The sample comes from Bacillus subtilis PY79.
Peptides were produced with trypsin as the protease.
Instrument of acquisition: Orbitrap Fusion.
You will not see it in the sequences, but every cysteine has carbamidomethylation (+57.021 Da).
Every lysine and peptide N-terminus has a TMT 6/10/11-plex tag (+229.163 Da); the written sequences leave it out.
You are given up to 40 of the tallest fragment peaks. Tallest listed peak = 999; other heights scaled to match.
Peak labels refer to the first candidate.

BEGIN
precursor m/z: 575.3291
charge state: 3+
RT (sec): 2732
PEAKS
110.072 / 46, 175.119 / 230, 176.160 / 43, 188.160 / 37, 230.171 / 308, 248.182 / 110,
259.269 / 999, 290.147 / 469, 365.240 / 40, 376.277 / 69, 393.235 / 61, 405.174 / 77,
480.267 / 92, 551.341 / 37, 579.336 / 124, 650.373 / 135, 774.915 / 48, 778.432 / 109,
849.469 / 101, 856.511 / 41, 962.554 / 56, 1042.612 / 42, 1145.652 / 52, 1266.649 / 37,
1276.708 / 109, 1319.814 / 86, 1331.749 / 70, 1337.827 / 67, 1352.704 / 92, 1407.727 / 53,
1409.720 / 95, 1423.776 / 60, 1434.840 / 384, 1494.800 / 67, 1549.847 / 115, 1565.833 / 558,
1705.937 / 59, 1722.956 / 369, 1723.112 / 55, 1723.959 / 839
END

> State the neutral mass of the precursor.
1722.965 Da [(m/z − 1.00728) × 3].

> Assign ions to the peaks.
175.119 y1; 230.171 cleaved tag; 290.147 y2; 365.240 a1; 393.235 b1; 405.174 y3; 480.267 b2; 551.341 a3; 579.336 b3; 650.373 b4; 778.432 b5; 849.469 b6; 962.554 b7; 1145.652 y8; 1319.814 b8; 1331.749 y10; 1434.840 b9

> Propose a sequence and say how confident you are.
{"YSVAQALKN[Deamidated]DR": "99%"}

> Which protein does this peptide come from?
Probable spore germination lipoprotein YlaJ (ylaJ, O07634), residues 105 to 115.

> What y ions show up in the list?
y1, y2, y3, y8 and y10.

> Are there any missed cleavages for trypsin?
1 missed: after K8.